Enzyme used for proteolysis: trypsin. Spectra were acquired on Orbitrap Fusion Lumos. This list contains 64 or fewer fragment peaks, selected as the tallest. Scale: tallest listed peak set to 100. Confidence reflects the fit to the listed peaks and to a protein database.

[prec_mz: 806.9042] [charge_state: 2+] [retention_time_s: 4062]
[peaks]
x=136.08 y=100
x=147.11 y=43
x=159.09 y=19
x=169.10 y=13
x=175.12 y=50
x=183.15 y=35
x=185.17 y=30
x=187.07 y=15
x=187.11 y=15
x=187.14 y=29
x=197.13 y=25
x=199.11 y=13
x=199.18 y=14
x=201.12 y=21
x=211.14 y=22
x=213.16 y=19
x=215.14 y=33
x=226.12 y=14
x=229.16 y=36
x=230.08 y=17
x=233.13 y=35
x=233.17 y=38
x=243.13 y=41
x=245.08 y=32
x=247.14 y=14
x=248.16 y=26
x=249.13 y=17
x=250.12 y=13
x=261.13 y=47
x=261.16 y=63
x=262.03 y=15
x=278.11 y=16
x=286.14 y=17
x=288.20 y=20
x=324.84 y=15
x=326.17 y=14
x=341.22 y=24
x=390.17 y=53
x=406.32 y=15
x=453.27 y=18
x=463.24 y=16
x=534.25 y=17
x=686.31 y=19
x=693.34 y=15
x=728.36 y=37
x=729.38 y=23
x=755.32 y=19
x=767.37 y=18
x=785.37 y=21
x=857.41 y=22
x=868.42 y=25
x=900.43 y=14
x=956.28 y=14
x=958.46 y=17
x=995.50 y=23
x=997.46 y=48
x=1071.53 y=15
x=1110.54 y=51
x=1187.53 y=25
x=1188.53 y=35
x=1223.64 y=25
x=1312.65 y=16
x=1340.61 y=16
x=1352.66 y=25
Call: M[Oxidation]LEILELDTNSYR - 99%
Molecular formula: C69H113N17O25S | Monoisotopic mass: 1611.7814 Da | Precursor mass error: +7.7 ppm | Residues the ladder does not order: M1-L2, D8-Y12
Peaks accounted for:
175.12 y1
755.32 y6
868.42 y7
997.46 y8
1110.54 y9
1223.64 y10
1352.66 y11
261.13 b2
390.17 b3
197.13 b2-64
326.17 b3-64
233.13 a2
136.08 imm(Y)